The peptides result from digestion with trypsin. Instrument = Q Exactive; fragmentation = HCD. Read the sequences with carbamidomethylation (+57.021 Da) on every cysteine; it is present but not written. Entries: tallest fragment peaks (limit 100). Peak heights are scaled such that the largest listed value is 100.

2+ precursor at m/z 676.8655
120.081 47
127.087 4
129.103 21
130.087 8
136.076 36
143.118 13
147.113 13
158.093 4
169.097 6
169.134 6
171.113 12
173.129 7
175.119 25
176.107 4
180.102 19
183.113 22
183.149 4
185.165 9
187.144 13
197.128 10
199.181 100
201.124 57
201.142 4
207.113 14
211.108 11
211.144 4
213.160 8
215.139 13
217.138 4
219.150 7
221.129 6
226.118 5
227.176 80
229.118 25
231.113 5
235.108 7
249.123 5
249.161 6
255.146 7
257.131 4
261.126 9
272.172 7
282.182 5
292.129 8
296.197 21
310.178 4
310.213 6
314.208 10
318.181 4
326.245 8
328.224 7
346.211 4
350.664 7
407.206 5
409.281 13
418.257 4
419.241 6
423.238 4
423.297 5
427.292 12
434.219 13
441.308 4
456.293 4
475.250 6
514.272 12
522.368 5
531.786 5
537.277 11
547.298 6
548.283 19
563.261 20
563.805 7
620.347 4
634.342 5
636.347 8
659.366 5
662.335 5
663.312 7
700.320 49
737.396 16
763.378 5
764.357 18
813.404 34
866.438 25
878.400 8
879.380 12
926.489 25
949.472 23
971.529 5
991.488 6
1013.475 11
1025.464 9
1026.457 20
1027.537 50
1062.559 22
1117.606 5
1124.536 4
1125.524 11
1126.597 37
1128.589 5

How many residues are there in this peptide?
11 residues long.

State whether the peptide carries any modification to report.
Yes. To be listed: oxidation on M4.

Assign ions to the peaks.
imm. F: 120.081
y1-NH3: 158.093
y1: 175.119
a2: 199.181
b2: 227.176
y3: 423.238
b4-CH4SO: 423.297
y4: 537.277
y5: 636.347
y6: 737.396
y7: 866.438
y8-CH4SO: 949.472
y8: 1013.475
y9-CH4SO: 1062.559

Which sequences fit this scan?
{"LIIM(ox)ETVNTFR": "secure"}
Further peaks fit a co-eluting peptide: ILVTLLHEMQR (2+, m/z 676.89): b3 326.245, b4 427.292, y3 434.219, y4 563.261, y5 700.320, y6 813.404, y7 926.489, y8 1027.537